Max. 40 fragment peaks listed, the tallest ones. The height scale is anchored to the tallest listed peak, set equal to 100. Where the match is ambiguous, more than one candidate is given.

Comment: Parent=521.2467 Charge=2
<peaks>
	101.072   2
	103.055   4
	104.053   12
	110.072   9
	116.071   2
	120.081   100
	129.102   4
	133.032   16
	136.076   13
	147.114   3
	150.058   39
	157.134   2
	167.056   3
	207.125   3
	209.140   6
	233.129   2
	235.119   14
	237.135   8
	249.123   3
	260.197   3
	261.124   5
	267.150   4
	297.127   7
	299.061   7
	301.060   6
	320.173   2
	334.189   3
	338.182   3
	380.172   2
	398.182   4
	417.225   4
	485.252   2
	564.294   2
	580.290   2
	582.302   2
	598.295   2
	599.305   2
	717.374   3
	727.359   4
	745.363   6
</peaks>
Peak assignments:
120.08: immonium F
150.06: y1
235.12: int. PH
136.08: immonium Y
104.05: immonium M
110.07: immonium H
237.14: int. HV
297.13: y2
745.36: b6
209.14: int. HV-CO
261.12: b2
727.36: b6-H2O
398.18: b3
207.13: int. PH-CO
717.37: a6
338.18: int. HVT
334.19: int. PHV
249.12: int. TF
320.17: int. HVT-H2O
380.17: b3-H2O
233.13: a2
485.25: int. HVTF
598.30: b5
582.30: int. PHVTF
580.29: b5-H2O
Putative IDs:
* YPHVTFFM (98%)
Chemical formula: C52H68N10O11S; Calculated monoisotopic mass: 1040.4790 Da; Precursor mass error: -0.1 ppm; Share of listed intensity explained: 80%; Cleavages seen: 5 of 7; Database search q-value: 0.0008; Protein match: 2,3-bisphosphoglycerate-independent phosphoglycerate mutase (gpmI, P39773); Protein's organism: Bacillus subtilis; Order not fixed by the main ion series: Y1-P2, V4-T5

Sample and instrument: In terms of species, the sample is from Bacillus subtilis subsp. subtilis str. 168. Sample details: strain: 168. Enzymatic digestion was performed using trypsin. MS instrument: Q Exactive.